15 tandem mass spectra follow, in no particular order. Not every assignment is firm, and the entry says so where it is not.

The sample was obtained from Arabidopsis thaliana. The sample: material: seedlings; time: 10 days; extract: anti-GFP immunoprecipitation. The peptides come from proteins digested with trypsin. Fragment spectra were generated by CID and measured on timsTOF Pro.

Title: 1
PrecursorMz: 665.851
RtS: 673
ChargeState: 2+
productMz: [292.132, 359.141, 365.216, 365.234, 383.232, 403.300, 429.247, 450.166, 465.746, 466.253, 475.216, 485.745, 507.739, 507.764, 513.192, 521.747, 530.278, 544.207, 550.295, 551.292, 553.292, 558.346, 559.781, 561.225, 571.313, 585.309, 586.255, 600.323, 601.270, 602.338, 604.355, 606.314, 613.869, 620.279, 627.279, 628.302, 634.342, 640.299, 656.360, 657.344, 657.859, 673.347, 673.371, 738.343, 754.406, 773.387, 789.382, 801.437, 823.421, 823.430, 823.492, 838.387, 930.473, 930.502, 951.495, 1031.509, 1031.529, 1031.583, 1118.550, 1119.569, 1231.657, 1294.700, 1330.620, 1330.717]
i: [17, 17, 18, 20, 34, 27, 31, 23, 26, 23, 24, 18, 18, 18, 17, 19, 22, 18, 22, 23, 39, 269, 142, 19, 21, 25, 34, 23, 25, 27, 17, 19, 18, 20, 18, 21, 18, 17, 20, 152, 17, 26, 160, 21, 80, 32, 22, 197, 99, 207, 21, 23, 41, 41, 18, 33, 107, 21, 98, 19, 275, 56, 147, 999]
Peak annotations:
y5: 558.346
y6 +D: 673.371
y7 +Q: 801.437
y8 +E: 930.473
y8^2: 465.746
y9 +T: 1031.509
y10 +S: 1118.550
y10^2: 559.781
y11 +L: 1231.657
b5: 530.278
b7 +QD: 773.387
y9-17^2: 507.739
b4-18: 383.232
parent-17^2: 657.344
parent: 1330.717
Match: VLSTEQDPSAKR (very high)
Cleavages seen: 7 of 11
Measured neutral mass: 1329.687 Da

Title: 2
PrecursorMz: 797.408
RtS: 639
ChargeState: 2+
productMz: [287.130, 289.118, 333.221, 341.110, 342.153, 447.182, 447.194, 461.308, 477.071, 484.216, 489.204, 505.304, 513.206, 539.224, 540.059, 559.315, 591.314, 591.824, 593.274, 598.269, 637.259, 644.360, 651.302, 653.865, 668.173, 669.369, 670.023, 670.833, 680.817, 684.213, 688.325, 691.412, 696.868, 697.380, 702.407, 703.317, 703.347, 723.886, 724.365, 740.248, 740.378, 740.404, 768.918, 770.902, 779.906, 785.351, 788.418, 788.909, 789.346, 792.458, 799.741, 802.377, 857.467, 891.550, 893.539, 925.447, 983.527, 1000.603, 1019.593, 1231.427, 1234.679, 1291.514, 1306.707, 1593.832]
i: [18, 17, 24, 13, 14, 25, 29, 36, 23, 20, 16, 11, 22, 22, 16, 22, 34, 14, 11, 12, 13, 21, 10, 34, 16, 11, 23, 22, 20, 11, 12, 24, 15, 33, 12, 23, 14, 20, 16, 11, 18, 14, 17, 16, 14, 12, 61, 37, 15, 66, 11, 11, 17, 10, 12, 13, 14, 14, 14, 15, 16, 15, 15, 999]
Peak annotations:
y3 +VSK: 333.221
y4 +K: 461.308
y6 +TE: 691.412
y7 +T: 792.458
y9 +QV: 1019.593
y11 +SQ: 1234.679
y13^2 +SA: 696.868
y14^2 +S: 740.378
b3 +NSS: 289.118
b5 +AS: 447.182
b7 +QQ: 703.317
b8 +V: 802.377
b14^2: 724.365
y12-18^2: 644.360
b8-17: 785.351
parent-18^2: 788.418
parent-17^2: 788.909
parent: 1593.832
Match: NSSASQQVTTEKVSK (very high)
Cleavages seen: 12 of 14
Measured neutral mass: 1592.801 Da

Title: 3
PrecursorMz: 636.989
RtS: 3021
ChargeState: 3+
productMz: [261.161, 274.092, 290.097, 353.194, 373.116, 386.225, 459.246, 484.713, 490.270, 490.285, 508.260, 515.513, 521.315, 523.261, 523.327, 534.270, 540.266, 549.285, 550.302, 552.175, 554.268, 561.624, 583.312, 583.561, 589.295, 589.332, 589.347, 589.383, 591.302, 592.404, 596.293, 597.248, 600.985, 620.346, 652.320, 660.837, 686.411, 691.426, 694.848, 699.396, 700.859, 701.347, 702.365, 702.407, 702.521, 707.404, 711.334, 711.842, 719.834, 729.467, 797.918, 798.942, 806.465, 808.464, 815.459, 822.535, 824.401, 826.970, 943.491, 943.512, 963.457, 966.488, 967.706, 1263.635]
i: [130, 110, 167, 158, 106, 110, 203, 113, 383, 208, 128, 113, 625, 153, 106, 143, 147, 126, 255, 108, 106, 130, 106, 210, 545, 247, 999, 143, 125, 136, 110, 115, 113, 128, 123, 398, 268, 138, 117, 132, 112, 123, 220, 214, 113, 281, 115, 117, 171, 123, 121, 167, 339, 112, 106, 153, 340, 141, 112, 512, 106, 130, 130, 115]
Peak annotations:
y4: 521.315
y4^2: 261.161
y5 +W: 707.404
y6 +V: 806.465
y7 +C[Carbamidomethyl]: 966.488
y10^2 +PQE: 660.837
b4: 490.270
b5 +V: 589.332
b8 +PQE: 943.491
b11^2 +C[Carbamidomethyl]VW: 694.848
y10-17^2: 652.320
y11-18^2: 701.347
Match: DFKVVPQEC[Carbamidomethyl]VWFVQK (high)
Cleavages seen: 6 of 14
Measured neutral mass: 1907.945 Da

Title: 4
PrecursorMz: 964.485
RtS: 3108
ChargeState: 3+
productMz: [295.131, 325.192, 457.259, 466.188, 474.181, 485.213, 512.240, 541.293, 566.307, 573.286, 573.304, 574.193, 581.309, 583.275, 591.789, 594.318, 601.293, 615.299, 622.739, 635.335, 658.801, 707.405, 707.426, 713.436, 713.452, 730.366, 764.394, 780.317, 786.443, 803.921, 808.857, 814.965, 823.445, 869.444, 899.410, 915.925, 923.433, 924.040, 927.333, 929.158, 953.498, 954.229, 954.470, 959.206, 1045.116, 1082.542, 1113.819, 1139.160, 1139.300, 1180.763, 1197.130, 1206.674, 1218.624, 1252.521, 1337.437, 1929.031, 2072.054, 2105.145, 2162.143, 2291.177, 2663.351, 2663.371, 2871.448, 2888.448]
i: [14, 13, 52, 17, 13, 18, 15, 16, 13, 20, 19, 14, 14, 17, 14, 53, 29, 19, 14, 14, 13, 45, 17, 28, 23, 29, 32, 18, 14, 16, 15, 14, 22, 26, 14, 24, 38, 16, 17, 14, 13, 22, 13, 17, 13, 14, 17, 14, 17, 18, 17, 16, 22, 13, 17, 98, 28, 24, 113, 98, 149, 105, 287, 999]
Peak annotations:
y4: 457.259
y5 +H: 594.318
y6 +L: 707.405
y18: 2105.145
y19 +G: 2162.143
y20 +E: 2291.177
y23^3 +SEV: 869.444
y24 +G: 2663.351
b6: 601.293
b6-18: 583.275
Match: EVGSEVEGEEGEEKEVLLELLHPGQR (low)
Measured neutral mass: 2890.433 Da

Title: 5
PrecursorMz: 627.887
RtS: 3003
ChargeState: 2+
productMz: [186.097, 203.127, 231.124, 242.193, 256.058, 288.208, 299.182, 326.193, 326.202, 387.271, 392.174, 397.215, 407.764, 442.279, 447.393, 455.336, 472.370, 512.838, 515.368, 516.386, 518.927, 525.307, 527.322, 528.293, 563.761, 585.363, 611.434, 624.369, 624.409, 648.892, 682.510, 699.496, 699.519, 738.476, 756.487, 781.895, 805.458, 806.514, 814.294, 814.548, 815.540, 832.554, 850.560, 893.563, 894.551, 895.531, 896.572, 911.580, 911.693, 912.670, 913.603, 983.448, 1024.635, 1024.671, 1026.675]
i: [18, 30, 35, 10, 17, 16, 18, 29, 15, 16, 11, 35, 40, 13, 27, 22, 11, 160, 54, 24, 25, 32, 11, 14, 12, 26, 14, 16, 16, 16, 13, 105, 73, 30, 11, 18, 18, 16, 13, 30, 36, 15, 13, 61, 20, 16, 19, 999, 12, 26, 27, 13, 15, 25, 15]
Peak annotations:
y2 +LR: 288.208
y3 +V: 387.271
y4 +K: 515.368
y6 +AL: 699.496
y7^2 +D: 407.764
y8 +P: 911.580
y9 +I: 1024.635
y9^2: 512.838
y5-17: 611.434
y8-18: 893.563
y8-17: 894.551
b3-18: 326.193
a2: 203.127
internal-IPDA: 397.215
internal-PDALK: 525.307
Match: MVIPDALKVLR (very high)
Cleavages seen: 7 of 10
Measured neutral mass: 1253.759 Da

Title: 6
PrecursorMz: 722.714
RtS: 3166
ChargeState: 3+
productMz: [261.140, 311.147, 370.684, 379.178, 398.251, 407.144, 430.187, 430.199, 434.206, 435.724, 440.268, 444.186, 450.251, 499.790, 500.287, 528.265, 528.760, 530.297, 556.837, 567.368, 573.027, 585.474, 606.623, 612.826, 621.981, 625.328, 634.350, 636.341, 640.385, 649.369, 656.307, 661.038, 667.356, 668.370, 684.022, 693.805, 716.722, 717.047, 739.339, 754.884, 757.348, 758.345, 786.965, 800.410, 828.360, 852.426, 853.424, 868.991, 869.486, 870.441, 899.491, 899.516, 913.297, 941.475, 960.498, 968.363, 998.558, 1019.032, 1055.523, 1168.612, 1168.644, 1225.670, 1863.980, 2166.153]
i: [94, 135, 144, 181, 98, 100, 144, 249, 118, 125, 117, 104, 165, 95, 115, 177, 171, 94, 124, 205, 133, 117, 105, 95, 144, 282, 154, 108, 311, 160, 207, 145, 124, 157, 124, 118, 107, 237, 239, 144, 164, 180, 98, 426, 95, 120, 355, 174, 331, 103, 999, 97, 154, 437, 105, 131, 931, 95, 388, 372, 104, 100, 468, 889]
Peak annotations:
y4: 440.268
y6 +SL: 640.385
y8 +VC[Carbamidomethyl]: 899.491
y8^2: 450.251
y9 +V: 998.558
y9^2: 499.790
y16^2: 868.991
b4: 430.199
b6 +PE: 656.307
b7 +T: 757.348
b7^2: 379.178
b8 +L: 870.441
b8^2: 435.724
b9 +A: 941.475
b10 +N: 1055.523
b10^2: 528.265
b11 +L: 1168.612
b7-18: 739.339
b8-18: 852.426
b12-18^2: 625.328
b14-18^2: 754.884
parent-18^3: 716.722
parent-17^3: 717.047
parent: 2166.153
y9^2 M+1: 500.287
y16^2 M+1: 869.486
Match: DAKDPETLANLVVC[Carbamidomethyl]SLHVGK (high)
Cleavages seen: 10 of 19
Measured neutral mass: 2165.120 Da

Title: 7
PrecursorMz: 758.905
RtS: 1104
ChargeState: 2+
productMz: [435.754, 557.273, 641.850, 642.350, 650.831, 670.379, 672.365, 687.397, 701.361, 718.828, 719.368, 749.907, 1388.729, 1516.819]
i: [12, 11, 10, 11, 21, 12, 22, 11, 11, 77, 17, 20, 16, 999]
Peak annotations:
y7: 719.368
b5: 557.273
parent-18^2: 749.907
Match: RGEDVLKAEETAAK (low)
Measured neutral mass: 1515.795 Da

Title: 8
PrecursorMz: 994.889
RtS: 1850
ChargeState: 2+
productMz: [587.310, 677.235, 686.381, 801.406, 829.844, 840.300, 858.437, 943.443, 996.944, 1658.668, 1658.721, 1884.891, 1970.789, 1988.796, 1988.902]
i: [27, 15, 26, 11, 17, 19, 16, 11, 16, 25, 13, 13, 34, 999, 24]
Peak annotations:
y5: 587.310
y6 +V: 686.381
y7 +D: 801.406
y8 +G: 858.437
y14: 1658.668
y14^2: 829.844
b7: 677.235
b8 +Y: 840.300
parent: 1988.796
Match: SGGEGEC[Carbamidomethyl]YMC[Carbamidomethyl]GDVGHFAR (high)
Cleavages seen: 7 of 17
Measured neutral mass: 1987.763 Da

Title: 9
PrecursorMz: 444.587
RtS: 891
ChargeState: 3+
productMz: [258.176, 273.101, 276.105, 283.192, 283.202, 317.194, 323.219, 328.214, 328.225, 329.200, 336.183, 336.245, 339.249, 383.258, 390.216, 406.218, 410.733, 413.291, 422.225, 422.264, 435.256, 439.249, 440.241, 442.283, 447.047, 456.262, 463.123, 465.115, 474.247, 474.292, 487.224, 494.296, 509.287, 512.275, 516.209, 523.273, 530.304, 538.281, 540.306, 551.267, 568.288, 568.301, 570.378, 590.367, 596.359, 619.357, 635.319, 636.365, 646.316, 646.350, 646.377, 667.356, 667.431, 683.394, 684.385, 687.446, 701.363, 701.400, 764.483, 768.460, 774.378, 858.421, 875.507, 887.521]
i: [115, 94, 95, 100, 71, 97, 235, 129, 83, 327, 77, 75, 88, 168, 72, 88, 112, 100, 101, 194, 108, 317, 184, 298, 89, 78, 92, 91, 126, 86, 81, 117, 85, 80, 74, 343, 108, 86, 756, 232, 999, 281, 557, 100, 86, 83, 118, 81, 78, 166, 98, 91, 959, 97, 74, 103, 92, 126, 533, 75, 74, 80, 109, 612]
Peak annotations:
y3 +GPR: 329.200
y4 +L: 442.283
y5 +K: 570.378
y6 +P: 667.431
y7 +P: 764.483
b4: 439.249
b5 +E: 568.288
y8-18: 875.507
b4-17: 422.225
b5-17: 551.267
a3: 283.192
Match: RGPQEPPKLGPR (very high)
Cleavages seen: 6 of 11
Measured neutral mass: 1330.739 Da

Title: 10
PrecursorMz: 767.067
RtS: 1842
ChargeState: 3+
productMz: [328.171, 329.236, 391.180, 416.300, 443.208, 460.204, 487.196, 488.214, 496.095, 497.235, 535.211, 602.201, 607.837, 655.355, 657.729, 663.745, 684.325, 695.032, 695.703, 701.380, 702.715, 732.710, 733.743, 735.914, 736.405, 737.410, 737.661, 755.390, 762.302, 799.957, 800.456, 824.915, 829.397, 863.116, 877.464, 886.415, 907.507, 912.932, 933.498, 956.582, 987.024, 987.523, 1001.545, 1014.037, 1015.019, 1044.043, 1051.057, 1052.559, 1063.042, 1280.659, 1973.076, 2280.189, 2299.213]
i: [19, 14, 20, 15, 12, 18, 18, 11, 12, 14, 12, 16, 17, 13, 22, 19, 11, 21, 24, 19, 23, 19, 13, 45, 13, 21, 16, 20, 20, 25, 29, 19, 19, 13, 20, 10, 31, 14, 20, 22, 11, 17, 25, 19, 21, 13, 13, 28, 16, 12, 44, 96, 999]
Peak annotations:
y3 +LKR: 416.300
y14^2: 735.914
y18: 1973.076
y18^2: 987.024
y19^2 +Q: 1051.057
b4: 487.196
b7 +TIQ: 829.397
b8 +G: 886.415
b20^2: 1063.042
y12-17^2: 655.355
parent: 2299.213
y18^2 M+1: 987.523
Match: TPQC[Carbamidomethyl]TIQGSIGRPGDDTVLKR (high)
Cleavages seen: 7 of 20
Measured neutral mass: 2298.179 Da

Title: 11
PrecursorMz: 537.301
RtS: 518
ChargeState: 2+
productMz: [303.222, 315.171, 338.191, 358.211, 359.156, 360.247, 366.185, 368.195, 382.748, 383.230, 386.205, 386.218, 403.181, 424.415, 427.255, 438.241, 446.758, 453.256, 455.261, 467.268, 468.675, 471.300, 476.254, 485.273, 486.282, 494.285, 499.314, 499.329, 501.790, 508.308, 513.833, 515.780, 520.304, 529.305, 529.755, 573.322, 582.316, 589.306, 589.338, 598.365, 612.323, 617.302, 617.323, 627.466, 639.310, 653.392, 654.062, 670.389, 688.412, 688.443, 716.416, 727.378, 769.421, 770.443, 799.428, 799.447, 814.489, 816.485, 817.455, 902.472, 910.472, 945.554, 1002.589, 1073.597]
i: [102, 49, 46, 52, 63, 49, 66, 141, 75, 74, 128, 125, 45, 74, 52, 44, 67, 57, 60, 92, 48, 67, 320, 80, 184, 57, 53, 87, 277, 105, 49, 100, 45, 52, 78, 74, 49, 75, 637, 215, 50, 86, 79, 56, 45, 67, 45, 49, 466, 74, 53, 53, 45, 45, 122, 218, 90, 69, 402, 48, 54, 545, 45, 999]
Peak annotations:
y5: 476.254
y6 +L: 589.338
y7 +V: 688.412
y8 +E: 817.455
y9 +K: 945.554
y10 +G: 1002.589
y10^2: 501.790
b4: 386.205
b5 +V: 485.273
b6 +L: 598.365
b8 +GN: 769.421
y7-18: 670.389
y8-18: 799.428
b4-18: 368.195
b5-18: 467.268
b10-17: 910.472
a4: 358.211
internal-GKE: 315.171
Match: AGKEVLGNASK (very high)
Cleavages seen: 7 of 10
Measured neutral mass: 1072.587 Da

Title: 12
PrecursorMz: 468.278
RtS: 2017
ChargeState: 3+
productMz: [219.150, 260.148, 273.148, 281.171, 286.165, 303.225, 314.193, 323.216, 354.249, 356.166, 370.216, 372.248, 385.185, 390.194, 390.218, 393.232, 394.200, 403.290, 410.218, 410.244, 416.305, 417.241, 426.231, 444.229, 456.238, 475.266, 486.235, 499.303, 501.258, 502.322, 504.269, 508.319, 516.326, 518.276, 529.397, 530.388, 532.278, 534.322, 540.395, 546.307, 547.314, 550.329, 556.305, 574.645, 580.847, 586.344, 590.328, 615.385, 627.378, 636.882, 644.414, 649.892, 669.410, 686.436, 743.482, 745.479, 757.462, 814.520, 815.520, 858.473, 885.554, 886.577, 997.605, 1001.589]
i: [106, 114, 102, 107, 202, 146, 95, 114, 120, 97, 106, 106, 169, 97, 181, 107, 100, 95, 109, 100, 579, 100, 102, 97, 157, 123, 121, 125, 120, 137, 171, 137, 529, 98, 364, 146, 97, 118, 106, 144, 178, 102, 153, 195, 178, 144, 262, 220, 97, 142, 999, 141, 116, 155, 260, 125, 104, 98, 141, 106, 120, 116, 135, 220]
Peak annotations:
y3 +LRK: 416.305
y5 +DI: 644.414
y6 +V: 743.482
y6^2: 372.248
y7 +A: 814.520
y8 +A: 885.554
y10^2 +FQ: 580.847
b3 +NKF: 390.218
b4 +Q: 518.276
y5-17: 627.378
y5-17^2: 314.193
Match: NKFQAAVDILRK (very high)
Cleavages seen: 7 of 11
Measured neutral mass: 1401.812 Da

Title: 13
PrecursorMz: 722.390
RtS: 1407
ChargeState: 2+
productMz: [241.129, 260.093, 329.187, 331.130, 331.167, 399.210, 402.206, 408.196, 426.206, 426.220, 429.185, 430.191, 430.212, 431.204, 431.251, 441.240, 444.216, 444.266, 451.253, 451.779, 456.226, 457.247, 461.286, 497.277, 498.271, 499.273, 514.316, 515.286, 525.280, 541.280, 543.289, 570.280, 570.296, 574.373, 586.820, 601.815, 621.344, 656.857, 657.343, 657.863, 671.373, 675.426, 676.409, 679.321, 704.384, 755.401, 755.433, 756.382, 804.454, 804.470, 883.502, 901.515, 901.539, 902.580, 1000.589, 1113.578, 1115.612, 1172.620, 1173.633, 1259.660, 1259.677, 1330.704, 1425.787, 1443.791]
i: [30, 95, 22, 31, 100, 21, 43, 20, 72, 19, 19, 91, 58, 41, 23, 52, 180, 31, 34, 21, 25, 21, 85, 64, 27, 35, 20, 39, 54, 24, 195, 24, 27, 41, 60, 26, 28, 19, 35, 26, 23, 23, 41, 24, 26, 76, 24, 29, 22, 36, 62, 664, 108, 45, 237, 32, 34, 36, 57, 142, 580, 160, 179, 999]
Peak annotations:
y4: 461.286
y5 +I: 574.373
y6 +T: 675.426
y7 +E: 804.454
y8 +P: 901.515
y8^2: 451.253
y9 +V: 1000.589
y10 +D: 1115.612
y11 +G: 1172.620
y11^2: 586.820
y12 +S: 1259.660
y13 +A: 1330.704
b4: 329.187
b5 +D: 444.216
b6 +V: 543.289
y8-18: 883.502
y13-18^2: 656.857
y13-17^2: 657.343
b5-18: 426.206
b6-18: 525.280
parent: 1443.791
internal-SGD: 260.093
internal-ASGD: 331.130
internal-PETI: 441.240
Match: IASGDVPETIEGKK (very high)
Cleavages seen: 10 of 13
Protein: Chaperone protein ClpC1, chloroplastic (CLPC1, Q9FI56)
Protein positions: 319-332
Measured neutral mass: 1442.765 Da

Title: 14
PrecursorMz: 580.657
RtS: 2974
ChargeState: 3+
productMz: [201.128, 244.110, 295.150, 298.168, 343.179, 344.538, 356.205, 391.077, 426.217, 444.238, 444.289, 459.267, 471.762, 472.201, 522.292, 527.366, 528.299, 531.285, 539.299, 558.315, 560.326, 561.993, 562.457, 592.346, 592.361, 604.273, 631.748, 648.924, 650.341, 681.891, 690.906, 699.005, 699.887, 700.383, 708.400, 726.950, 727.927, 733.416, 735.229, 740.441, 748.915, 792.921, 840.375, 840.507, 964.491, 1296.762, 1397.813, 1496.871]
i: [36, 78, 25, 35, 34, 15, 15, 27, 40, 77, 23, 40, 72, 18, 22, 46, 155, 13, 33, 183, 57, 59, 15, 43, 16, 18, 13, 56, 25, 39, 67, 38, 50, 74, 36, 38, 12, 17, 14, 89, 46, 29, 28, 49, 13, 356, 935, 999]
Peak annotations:
y8^2: 471.762
y9^2 +L: 528.299
y10^2 +Q: 592.346
y11 +L: 1296.762
y12 +T: 1397.813
y13 +V: 1496.871
b2 +GW: 244.110
b3 +V: 343.179
b4-18: 426.217
b5-18: 539.299
b12-18^2: 681.891
Match: GWVTLQLIRDPTNAR (high)
Cleavages seen: 6 of 14
Measured neutral mass: 1738.949 Da

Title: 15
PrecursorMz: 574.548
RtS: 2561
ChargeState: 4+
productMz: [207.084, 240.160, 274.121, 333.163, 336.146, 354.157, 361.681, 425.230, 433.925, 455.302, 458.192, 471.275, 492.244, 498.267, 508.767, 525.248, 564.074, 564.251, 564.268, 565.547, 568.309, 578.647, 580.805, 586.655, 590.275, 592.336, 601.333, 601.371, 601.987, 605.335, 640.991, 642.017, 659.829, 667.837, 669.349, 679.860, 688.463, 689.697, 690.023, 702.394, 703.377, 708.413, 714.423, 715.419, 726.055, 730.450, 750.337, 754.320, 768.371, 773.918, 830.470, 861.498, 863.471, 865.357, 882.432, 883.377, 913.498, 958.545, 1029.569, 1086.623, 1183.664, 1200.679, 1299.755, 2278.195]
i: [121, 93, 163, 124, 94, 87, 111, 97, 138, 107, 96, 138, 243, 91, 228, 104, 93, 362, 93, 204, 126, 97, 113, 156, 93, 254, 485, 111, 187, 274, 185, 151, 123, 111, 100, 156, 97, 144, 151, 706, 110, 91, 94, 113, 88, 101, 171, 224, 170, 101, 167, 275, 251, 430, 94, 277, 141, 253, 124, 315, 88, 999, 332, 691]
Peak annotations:
y3 +WMR: 492.244
y4 +I: 605.335
y5 +P: 702.394
y6 +K: 830.470
y7 +Q: 958.545
y8 +K: 1086.623
y9 +N: 1200.679
y10 +V: 1299.755
y10^3: 433.925
y16^3: 689.697
b7: 883.377
b15^3: 601.987
y9-17: 1183.664
y9-17^2: 592.336
y14-17^2: 913.498
b5-18: 564.251
b6-18: 750.337
b7-18: 865.357
internal-LVNK: 455.302
Match: EVSHEWDLVNKQKPIWMR (high)
Cleavages seen: 10 of 17
Measured neutral mass: 2294.163 Da